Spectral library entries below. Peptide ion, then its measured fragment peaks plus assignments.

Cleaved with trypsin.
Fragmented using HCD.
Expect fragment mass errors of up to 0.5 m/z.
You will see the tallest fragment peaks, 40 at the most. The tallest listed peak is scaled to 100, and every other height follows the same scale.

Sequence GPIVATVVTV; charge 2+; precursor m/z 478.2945
118.1 (40.55) [y1]; 120.1 (8.23); 127.1 (29.91) [a2]; 155.1 (48.71) [b2]; 171.1 (6.79)
173.2 (36.91); 178.1 (6.46); 183.2 (35.64); 201.1 (31.42); 209.1 (7.35)
210.1 (8.37); 211.1 (14.65); 219.2 (61.23) [y2]; 240.1 (14.25) [a3]; 254.1 (28.88)
268.2 (26.86) [b3]; 272.1 (11.16); 300.2 (10.43) [y3-H2O]; 310.3 (12.33); 311.2 (14.40)
322.3 (9.78); 325.3 (6.62); 339.3 (27.39) [a4]; 353.2 (13.70); 367.3 (21.19) [b4]
371.3 (8.87); 410.3 (6.32) [a5]; 421.3 (9.05); 422.3 (11.82); 433.3 (7.93)
438.3 (13.13) [b5]; 450.3 (12.96); 461.0 (100.00); 466.4 (9.47); 493.3 (7.90)
521.4 (21.20) [b6-H2O]; 522.3 (9.28) [b6-H2O M+1]; 532.3 (6.93); 539.4 (8.85) [b6]; 620.5 (10.77) [b7-H2O]
Match confidence: confident